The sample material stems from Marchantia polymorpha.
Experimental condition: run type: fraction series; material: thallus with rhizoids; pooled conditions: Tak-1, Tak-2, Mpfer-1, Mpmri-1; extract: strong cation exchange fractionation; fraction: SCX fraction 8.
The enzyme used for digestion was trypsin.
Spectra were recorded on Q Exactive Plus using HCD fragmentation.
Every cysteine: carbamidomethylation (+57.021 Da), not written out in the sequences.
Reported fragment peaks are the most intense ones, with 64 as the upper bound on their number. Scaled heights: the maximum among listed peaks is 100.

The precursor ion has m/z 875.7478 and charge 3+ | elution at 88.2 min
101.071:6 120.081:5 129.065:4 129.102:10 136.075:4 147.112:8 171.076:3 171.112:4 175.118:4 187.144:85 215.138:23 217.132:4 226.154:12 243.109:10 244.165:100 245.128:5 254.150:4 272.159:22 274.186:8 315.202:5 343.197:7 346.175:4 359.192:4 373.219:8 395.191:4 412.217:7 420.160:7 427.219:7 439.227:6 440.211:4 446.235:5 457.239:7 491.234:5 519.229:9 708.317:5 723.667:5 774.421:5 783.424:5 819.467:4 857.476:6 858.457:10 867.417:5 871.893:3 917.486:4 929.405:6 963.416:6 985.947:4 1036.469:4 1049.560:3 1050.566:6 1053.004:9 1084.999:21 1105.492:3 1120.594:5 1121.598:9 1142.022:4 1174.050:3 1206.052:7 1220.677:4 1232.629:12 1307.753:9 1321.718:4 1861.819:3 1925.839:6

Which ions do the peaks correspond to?
y1 (147.112); y2 (244.165); y3 (359.192); y6 (708.317); y9 (1105.492); y15(2+) (871.893); y16(2+) (929.405); y17(2+) (985.947); y18(2+) (1036.469); y19(2+) (1084.999); y20(2+) (1142.022); y22(2+) (1206.052); b2 (215.138); b3 (272.159); b4 (343.197); b5 (457.239); y1-H2O (129.102); y2-H2O (226.154); y19-CH4SO(2+) (1053.004); y22-CH4SO(2+) (1174.050); b3-H2O (254.150); b5-H2O (439.227); b5-NH3 (440.211); a2 (187.144); a4 (315.202); internal-GA-CO (101.071); internal-GA (129.065); internal-IG (171.112); internal-GAN (243.109); internal-PTLD (427.219); imm. F (120.081); imm. Y (136.075)

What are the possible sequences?
TIGANPTLDYAANFAHM(+15.99)LGYEDPK (confident)

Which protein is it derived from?
Citrate synthase (AXG93_4776s1100, A0A176VS79), residues 224 to 247.

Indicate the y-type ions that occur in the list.
y1, y2, y3, y6, y9, y15, y16, y17, y18, y19, y20 and y22.

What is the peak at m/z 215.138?
m/z 215.138 is labelled b2, which refers to the first 2 residues (TI), charge 1+.

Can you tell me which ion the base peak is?
m/z 244.165, ion y2, the last 2 residues (PK), charge 1+.